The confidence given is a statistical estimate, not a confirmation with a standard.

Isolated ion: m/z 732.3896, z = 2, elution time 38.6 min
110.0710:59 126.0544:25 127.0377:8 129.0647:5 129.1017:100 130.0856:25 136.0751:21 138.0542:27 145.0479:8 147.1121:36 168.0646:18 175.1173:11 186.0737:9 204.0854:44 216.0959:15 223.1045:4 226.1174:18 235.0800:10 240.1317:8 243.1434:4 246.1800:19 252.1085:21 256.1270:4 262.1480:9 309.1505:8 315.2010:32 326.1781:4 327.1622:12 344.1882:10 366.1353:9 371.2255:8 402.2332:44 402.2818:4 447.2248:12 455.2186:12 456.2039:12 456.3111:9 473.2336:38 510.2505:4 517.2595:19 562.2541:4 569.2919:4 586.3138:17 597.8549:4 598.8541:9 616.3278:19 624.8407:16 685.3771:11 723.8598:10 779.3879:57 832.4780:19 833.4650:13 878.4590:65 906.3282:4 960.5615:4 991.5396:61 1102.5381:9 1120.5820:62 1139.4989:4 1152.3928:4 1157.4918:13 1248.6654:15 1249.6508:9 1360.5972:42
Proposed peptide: TNKEIVYVDSPAK
Reliability: high
Other possibilities: n/a
Modified residues: none
Chemical formula: C65H106N16O22
Error: -1.4 ppm
Share of listed intensity explained: 59%
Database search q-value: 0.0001
From protein: Elongation factor 4 (lepA, Q9KPB0)
Residues: 377-389
Organism: Vibrio cholerae
Measured neutral mass: 1462.765 Da
Residues the ladder does not order: T1-N2, P11-A12
Peaks accounted for:
129.1017 → y1-H2O
878.4590 → y8
1120.5820 → y10
991.5396 → y9
779.3879 → y7
402.2332 → y4
473.2336 → b4
147.1121 → y1
315.2010 → y3
130.0856 → y1-NH3
136.0751 → immonium Y
517.2595 → y5
616.3278 → y6
586.3138 → b5
624.8407 → y11^2
216.0959 → b2
1248.6654 → y11
456.2039 → b4-NH3
455.2186 → b4-H2O
327.1622 → b3-NH3
685.3771 → b6
344.1882 → b3
371.2255 → internal-KEI
569.2919 → b5-NH3
256.1270 → internal-SPA
326.1781 → b3-H2O
243.1434 → internal-NK

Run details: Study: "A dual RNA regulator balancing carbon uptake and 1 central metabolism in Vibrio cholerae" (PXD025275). The biological material was derived from Vibrio cholerae O1 biovar El Tor str. N16961. Protein cleavage by trypsin. Fragmentation: HCD; instrument: Q Exactive Plus.